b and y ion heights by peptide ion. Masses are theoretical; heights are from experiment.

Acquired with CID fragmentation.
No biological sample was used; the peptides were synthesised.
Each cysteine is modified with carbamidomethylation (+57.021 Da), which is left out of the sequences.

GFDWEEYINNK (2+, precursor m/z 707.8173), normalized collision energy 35
mz = 205.097, rel = 2, ion = b2
mz = 261.156, rel = 14, ion = y2
mz = 320.124, rel = 17, ion = b3
mz = 326.177, rel = 1, ion = y5^2
mz = 375.199, rel = 96, ion = y3
mz = 455.219, rel = 1, ion = y7^2
mz = 488.283, rel = 60, ion = y4
mz = 506.203, rel = 22, ion = b4
mz = 548.259, rel = 13, ion = y8^2
mz = 605.772, rel = 20, ion = y9^2
mz = 635.246, rel = 51, ion = b5
mz = 651.346, rel = 66, ion = y5
mz = 679.307, rel = 4, ion = y10^2
mz = 764.289, rel = 47, ion = b6
mz = 780.389, rel = 90, ion = y6
mz = 909.431, rel = 95, ion = y7
mz = 927.352, rel = 47, ion = b7
mz = 1040.436, rel = 100, ion = b8
mz = 1095.510, rel = 40, ion = y8
mz = 1154.479, rel = 16, ion = b9
mz = 1210.537, rel = 31, ion = y9
mz = 1268.522, rel = 8, ion = b10

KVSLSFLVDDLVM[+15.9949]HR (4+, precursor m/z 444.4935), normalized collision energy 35
mz = 153.743, rel = 1, ion = y3^3
mz = 158.105, rel = 1, ion = b3^2
mz = 175.119, rel = 1, ion = y1
mz = 214.647, rel = 1, ion = b4^2
mz = 224.460, rel = 1, ion = y5^3
mz = 228.171, rel = 1, ion = b2
mz = 230.110, rel = 1, ion = y3^2
mz = 258.163, rel = 2, ion = b5^2
mz = 262.802, rel = 1, ion = y6^3
mz = 279.644, rel = 1, ion = y4^2
mz = 301.145, rel = 1, ion = y7^3
mz = 312.178, rel = 1, ion = y2
mz = 315.203, rel = 1, ion = b3
mz = 331.697, rel = 1, ion = b6^2
mz = 334.168, rel = 12, ion = y8^3
mz = 336.187, rel = 2, ion = y5^2
mz = 371.862, rel = 24, ion = y9^3
mz = 388.239, rel = 11, ion = b7^2
mz = 393.700, rel = 3, ion = y6^2
mz = 420.885, rel = 22, ion = y10^3
mz = 428.287, rel = 6, ion = b4
mz = 437.773, rel = 1, ion = b8^2
mz = 449.896, rel = 1, ion = y11^3
mz = 451.213, rel = 1, ion = y7^2
mz = 459.213, rel = 1, ion = y3
mz = 495.287, rel = 1, ion = b9^2
mz = 500.748, rel = 100, ion = y8^2
mz = 515.319, rel = 10, ion = b5
mz = 516.601, rel = 5, ion = y13^3
mz = 534.285, rel = 1, ion = b14^3
mz = 549.624, rel = 1, ion = y14^3
mz = 552.800, rel = 1, ion = b10^2
mz = 557.290, rel = 32, ion = y9^2
mz = 558.282, rel = 26, ion = y4
mz = 609.342, rel = 1, ion = b11^2
mz = 630.824, rel = 14, ion = y10^2
mz = 658.877, rel = 1, ion = b12^2
mz = 662.387, rel = 21, ion = b6
mz = 671.366, rel = 1, ion = y5
mz = 674.340, rel = 1, ion = y11^2
mz = 730.882, rel = 1, ion = y12^2
mz = 732.394, rel = 1, ion = b13^2
mz = 774.398, rel = 1, ion = y13^2
mz = 775.471, rel = 5, ion = b7
mz = 786.393, rel = 1, ion = y6
mz = 874.540, rel = 1, ion = b8
mz = 901.420, rel = 1, ion = y7

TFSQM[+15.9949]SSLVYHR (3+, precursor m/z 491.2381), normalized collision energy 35
mz = 156.593, rel = 1, ion = y2^2
mz = 175.119, rel = 5, ion = y1
mz = 238.124, rel = 9, ion = y3^2
mz = 249.123, rel = 100, ion = b2
mz = 287.658, rel = 19, ion = y4^2
mz = 312.178, rel = 15, ion = y2
mz = 336.155, rel = 4, ion = b3
mz = 344.200, rel = 10, ion = y5^2
mz = 387.716, rel = 13, ion = y6^2
mz = 431.233, rel = 20, ion = y7^2
mz = 464.214, rel = 45, ion = b4
mz = 475.241, rel = 75, ion = y3
mz = 504.750, rel = 26, ion = y8^2
mz = 568.779, rel = 20, ion = y9^2
mz = 574.310, rel = 48, ion = y4
mz = 649.298, rel = 5, ion = b11^2
mz = 685.830, rel = 39, ion = y11^2
mz = 687.394, rel = 18, ion = y5
mz = 698.281, rel = 1, ion = b6
mz = 774.426, rel = 3, ion = y6
mz = 785.313, rel = 6, ion = b7
mz = 861.458, rel = 4, ion = y7
mz = 898.398, rel = 9, ion = b8
mz = 997.466, rel = 2, ion = b9
mz = 1008.493, rel = 3, ion = y8
mz = 1160.529, rel = 1, ion = b10

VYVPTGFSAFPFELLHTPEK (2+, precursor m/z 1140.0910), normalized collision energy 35
mz = 362.207, rel = 1, ion = b3
mz = 373.208, rel = 2, ion = y3
mz = 474.256, rel = 3, ion = y4
mz = 560.308, rel = 1, ion = b5
mz = 611.315, rel = 2, ion = y5
mz = 617.329, rel = 1, ion = b6
mz = 679.361, rel = 1, ion = y11^2
mz = 724.399, rel = 2, ion = y6
mz = 758.396, rel = 1, ion = y13^2
mz = 764.398, rel = 3, ion = b7
mz = 831.930, rel = 1, ion = y14^2
mz = 837.483, rel = 3, ion = y7
mz = 851.430, rel = 3, ion = b8
mz = 860.441, rel = 3, ion = y15^2
mz = 903.467, rel = 1, ion = b16^2
mz = 922.467, rel = 3, ion = b9
mz = 959.491, rel = 100, ion = y17^2
mz = 966.525, rel = 1, ion = y8
mz = 1002.517, rel = 1, ion = b18^2
mz = 1009.025, rel = 19, ion = y18^2
mz = 1067.038, rel = 1, ion = b19^2
mz = 1069.535, rel = 7, ion = b10
mz = 1090.557, rel = 2, ion = y19^2
mz = 1113.594, rel = 2, ion = y9
mz = 1166.588, rel = 1, ion = b11
mz = 1210.647, rel = 36, ion = y10
mz = 1313.656, rel = 1, ion = b12
mz = 1357.715, rel = 12, ion = y11
mz = 1428.752, rel = 6, ion = y12
mz = 1442.699, rel = 1, ion = b13
mz = 1515.784, rel = 10, ion = y13
mz = 1555.783, rel = 1, ion = b14
mz = 1662.853, rel = 3, ion = y14
mz = 1668.867, rel = 1, ion = b15
mz = 1719.874, rel = 2, ion = y15
mz = 1805.926, rel = 2, ion = b16
mz = 1820.922, rel = 1, ion = y16
mz = 1906.974, rel = 3, ion = b17
mz = 1917.974, rel = 6, ion = y17

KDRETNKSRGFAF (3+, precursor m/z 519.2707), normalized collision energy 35
mz = 166.086, rel = 20, ion = y1
mz = 237.123, rel = 5, ion = y2
mz = 244.129, rel = 8, ion = b2
mz = 265.140, rel = 1, ion = b4^2
mz = 299.161, rel = 1, ion = y5^2
mz = 384.192, rel = 1, ion = y3
mz = 400.230, rel = 3, ion = b3
mz = 406.724, rel = 7, ion = y7^2
mz = 436.733, rel = 57, ion = b7^2
mz = 463.746, rel = 4, ion = y8^2
mz = 480.249, rel = 6, ion = b8^2
mz = 529.273, rel = 6, ion = b4
mz = 558.299, rel = 4, ion = b9^2
mz = 586.810, rel = 2, ion = b10^2
mz = 597.314, rel = 5, ion = y5
mz = 630.321, rel = 4, ion = b5
mz = 656.841, rel = 34, ion = y11^2
mz = 660.344, rel = 17, ion = b11^2
mz = 684.346, rel = 29, ion = y6
mz = 695.863, rel = 100, ion = b12^2
mz = 714.355, rel = 30, ion = y12^2
mz = 744.363, rel = 12, ion = b6
mz = 812.441, rel = 6, ion = y7
mz = 872.458, rel = 12, ion = b7
mz = 926.484, rel = 1, ion = y8
mz = 1027.532, rel = 1, ion = y9
mz = 1156.575, rel = 1, ion = y10

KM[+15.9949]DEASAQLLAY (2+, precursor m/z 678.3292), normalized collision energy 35
mz = 253.118, rel = 6, ion = y2
mz = 276.138, rel = 1, ion = b2
mz = 339.642, rel = 1, ion = b6^2
mz = 366.202, rel = 2, ion = y3
mz = 375.160, rel = 1, ion = b7^2
mz = 391.165, rel = 1, ion = b3
mz = 439.190, rel = 1, ion = b8^2
mz = 479.286, rel = 4, ion = y4
mz = 495.732, rel = 15, ion = b9^2
mz = 520.207, rel = 4, ion = b4
mz = 552.274, rel = 42, ion = b10^2
mz = 587.792, rel = 100, ion = b11^2
mz = 591.244, rel = 8, ion = b5
mz = 607.345, rel = 3, ion = y5
mz = 678.276, rel = 1, ion = b6
mz = 678.382, rel = 1, ion = y6
mz = 749.313, rel = 5, ion = b7
mz = 765.414, rel = 2, ion = y7
mz = 836.451, rel = 2, ion = y8
mz = 877.372, rel = 8, ion = b8
mz = 965.494, rel = 1, ion = y9
mz = 990.456, rel = 13, ion = b9
mz = 1080.521, rel = 1, ion = y10
mz = 1103.540, rel = 19, ion = b10
mz = 1174.577, rel = 3, ion = b11
mz = 1227.556, rel = 1, ion = y11

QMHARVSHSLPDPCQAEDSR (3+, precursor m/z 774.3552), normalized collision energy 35
mz = 260.106, rel = 1, ion = b2
mz = 262.151, rel = 23, ion = y2
mz = 289.132, rel = 1, ion = y5^2
mz = 353.162, rel = 1, ion = y6^2
mz = 362.190, rel = 1, ion = b6^2
mz = 377.178, rel = 3, ion = y3
mz = 397.165, rel = 3, ion = b3
mz = 433.177, rel = 2, ion = y7^2
mz = 468.202, rel = 2, ion = b4
mz = 474.235, rel = 7, ion = b8^2
mz = 481.703, rel = 26, ion = y8^2
mz = 506.221, rel = 4, ion = y4
mz = 517.751, rel = 13, ion = b9^2
mz = 539.217, rel = 4, ion = y9^2
mz = 574.293, rel = 32, ion = b10^2
mz = 577.258, rel = 4, ion = y5
mz = 587.743, rel = 50, ion = y10^2
mz = 622.819, rel = 3, ion = b11^2
mz = 624.303, rel = 3, ion = b5
mz = 644.285, rel = 9, ion = y11^2
mz = 680.333, rel = 61, ion = b12^2
mz = 687.801, rel = 11, ion = y12^2
mz = 705.316, rel = 4, ion = y6
mz = 723.372, rel = 3, ion = b6
mz = 756.331, rel = 91, ion = y13^2
mz = 799.847, rel = 2, ion = y14^2
mz = 808.875, rel = 9, ion = b14^2
mz = 810.404, rel = 3, ion = b7
mz = 849.381, rel = 2, ion = y15^2
mz = 865.347, rel = 3, ion = y7
mz = 908.422, rel = 1, ion = b16^2
mz = 927.432, rel = 2, ion = y16^2
mz = 947.463, rel = 5, ion = b8
mz = 962.400, rel = 100, ion = y8
mz = 972.944, rel = 3, ion = b17^2
mz = 1030.457, rel = 35, ion = b18^2
mz = 1031.480, rel = 29, ion = y18^2
mz = 1034.495, rel = 2, ion = b9
mz = 1073.973, rel = 2, ion = b19^2
mz = 1077.427, rel = 4, ion = y9
mz = 1147.579, rel = 18, ion = b10
mz = 1174.479, rel = 66, ion = y10
mz = 1244.632, rel = 1, ion = b11
mz = 1287.563, rel = 2, ion = y11
mz = 1359.659, rel = 4, ion = b12
mz = 1374.595, rel = 3, ion = y12

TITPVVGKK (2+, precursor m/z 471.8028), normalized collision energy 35
mz = 147.113, rel = 1, ion = y1
mz = 215.139, rel = 30, ion = b2
mz = 216.152, rel = 2, ion = y4^2
mz = 265.687, rel = 1, ion = y5^2
mz = 275.208, rel = 1, ion = y2
mz = 314.213, rel = 2, ion = y6^2
mz = 316.187, rel = 17, ion = b3
mz = 332.229, rel = 3, ion = y3
mz = 364.737, rel = 43, ion = y7^2
mz = 398.750, rel = 1, ion = b8^2
mz = 413.239, rel = 1, ion = b4
mz = 421.279, rel = 2, ion = y8^2
mz = 431.298, rel = 3, ion = y4
mz = 512.308, rel = 1, ion = b5
mz = 530.366, rel = 2, ion = y5
mz = 611.376, rel = 1, ion = b6
mz = 627.419, rel = 55, ion = y6
mz = 668.398, rel = 1, ion = b7
mz = 728.466, rel = 100, ion = y7
mz = 796.493, rel = 2, ion = b8
mz = 841.551, rel = 1, ion = y8

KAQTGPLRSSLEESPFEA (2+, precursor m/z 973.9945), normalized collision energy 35
mz = 328.198, rel = 1, ion = b3
mz = 366.166, rel = 1, ion = y3
mz = 429.246, rel = 3, ion = b4
mz = 463.219, rel = 13, ion = y4
mz = 470.272, rel = 1, ion = b9^2
mz = 486.267, rel = 2, ion = b5
mz = 550.251, rel = 6, ion = y5
mz = 570.330, rel = 1, ion = b11^2
mz = 583.320, rel = 1, ion = b6
mz = 626.296, rel = 1, ion = y11^2
mz = 634.852, rel = 3, ion = b12^2
mz = 679.293, rel = 3, ion = y6
mz = 696.404, rel = 1, ion = b7
mz = 699.373, rel = 6, ion = b13^2
mz = 731.365, rel = 1, ion = y13^2
mz = 742.889, rel = 13, ion = b14^2
mz = 759.875, rel = 2, ion = y14^2
mz = 791.415, rel = 5, ion = b15^2
mz = 808.336, rel = 2, ion = y7
mz = 810.399, rel = 1, ion = y15^2
mz = 852.505, rel = 5, ion = b8
mz = 864.949, rel = 23, ion = b16^2
mz = 874.429, rel = 3, ion = y16^2
mz = 909.947, rel = 100, ion = y17^2
mz = 921.420, rel = 5, ion = y8
mz = 929.471, rel = 71, ion = b17^2
mz = 939.537, rel = 4, ion = b9
mz = 1008.452, rel = 1, ion = y9
mz = 1026.569, rel = 2, ion = b10
mz = 1095.484, rel = 2, ion = y10
mz = 1139.653, rel = 8, ion = b11
mz = 1251.585, rel = 4, ion = y11
mz = 1268.696, rel = 15, ion = b12
mz = 1397.738, rel = 17, ion = b13
mz = 1461.722, rel = 5, ion = y13
mz = 1484.770, rel = 15, ion = b14
mz = 1518.743, rel = 5, ion = y14
mz = 1619.791, rel = 5, ion = y15
mz = 1747.850, rel = 1, ion = y16
mz = 1818.887, rel = 3, ion = y17

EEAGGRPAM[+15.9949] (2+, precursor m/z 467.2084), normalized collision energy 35
mz = 166.053, rel = 26, ion = y1
mz = 237.090, rel = 2, ion = y2
mz = 259.092, rel = 16, ion = b2
mz = 302.647, rel = 4, ion = y6^2
mz = 330.130, rel = 5, ion = b3
mz = 334.143, rel = 95, ion = y3
mz = 338.166, rel = 80, ion = y7^2
mz = 349.167, rel = 1, ion = b7^2
mz = 384.685, rel = 1, ion = b8^2
mz = 387.151, rel = 4, ion = b4
mz = 490.244, rel = 20, ion = y4
mz = 547.266, rel = 17, ion = y5
mz = 600.274, rel = 100, ion = b6
mz = 604.287, rel = 38, ion = y6
mz = 675.324, rel = 21, ion = y7
mz = 697.326, rel = 2, ion = b7
mz = 768.363, rel = 2, ion = b8

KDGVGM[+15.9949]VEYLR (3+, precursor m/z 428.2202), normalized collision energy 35
mz = 144.605, rel = 1, ion = y2^2
mz = 151.079, rel = 1, ion = b3^2
mz = 175.119, rel = 12, ion = y1
mz = 200.613, rel = 1, ion = b4^2
mz = 226.137, rel = 5, ion = y3^2
mz = 229.124, rel = 5, ion = b5^2
mz = 244.129, rel = 3, ion = b2
mz = 288.203, rel = 21, ion = y2
mz = 290.658, rel = 5, ion = y4^2
mz = 301.151, rel = 2, ion = b3
mz = 302.642, rel = 35, ion = b6^2
mz = 340.192, rel = 25, ion = y5^2
mz = 352.176, rel = 19, ion = b7^2
mz = 400.219, rel = 17, ion = b4
mz = 413.710, rel = 13, ion = y6^2
mz = 416.697, rel = 49, ion = b8^2
mz = 442.221, rel = 9, ion = y7^2
mz = 451.266, rel = 100, ion = y3
mz = 457.241, rel = 17, ion = b5
mz = 491.755, rel = 2, ion = y8^2
mz = 498.229, rel = 8, ion = b9^2
mz = 520.266, rel = 4, ion = y9^2
mz = 554.771, rel = 3, ion = b10^2
mz = 577.779, rel = 6, ion = y10^2
mz = 580.309, rel = 67, ion = y4
mz = 604.276, rel = 38, ion = b6
mz = 679.377, rel = 26, ion = y5
mz = 703.344, rel = 15, ion = b7
mz = 826.413, rel = 1, ion = y6
mz = 832.387, rel = 3, ion = b8
mz = 883.434, rel = 1, ion = y7
mz = 982.503, rel = 1, ion = y8
mz = 995.450, rel = 1, ion = b9